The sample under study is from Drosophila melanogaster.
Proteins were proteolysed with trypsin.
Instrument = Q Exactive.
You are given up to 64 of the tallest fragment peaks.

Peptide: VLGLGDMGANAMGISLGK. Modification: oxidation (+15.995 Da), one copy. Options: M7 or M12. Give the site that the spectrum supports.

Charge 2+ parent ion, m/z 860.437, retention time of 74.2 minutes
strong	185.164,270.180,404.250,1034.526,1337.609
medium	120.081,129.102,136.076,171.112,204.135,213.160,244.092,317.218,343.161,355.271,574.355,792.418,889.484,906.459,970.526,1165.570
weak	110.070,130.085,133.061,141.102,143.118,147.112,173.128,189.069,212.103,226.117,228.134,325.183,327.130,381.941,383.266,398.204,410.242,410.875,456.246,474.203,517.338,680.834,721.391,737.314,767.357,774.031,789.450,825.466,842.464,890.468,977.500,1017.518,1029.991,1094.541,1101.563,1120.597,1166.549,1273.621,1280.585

The site turns out to be M12: VLGLGDMGANAM[Oxidation]GISLGK. The evidence from y8 at 792.418, y9 at 906.459 and y11 at 1034.526 fits M12 and not M7.

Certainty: strong
Interpreted peaks: 129.102: y1-18 | 130.085: y1-17 | 143.118: int LG-28 | 147.112: y1 | 171.112: int LG | 185.164: a2 | 189.069: int MG | 204.135: y2 | 213.160: b2 | 228.134: int GLG | 270.180: b3 | 317.218: y3 | 343.161: int GLGD | 355.271: a4 | 383.266: b4 | 404.250: y4 | 517.338: y5 | 574.355: y6 | 721.391: y7 | 792.418: y8 | 906.459: y9 | 970.526: y11-64 | 977.500: y10 | 1017.518: y11-17 | 1034.526: y11 | 1165.570: y12 | 1273.621: y14-64 | 1280.585: y13 | 1337.609: y14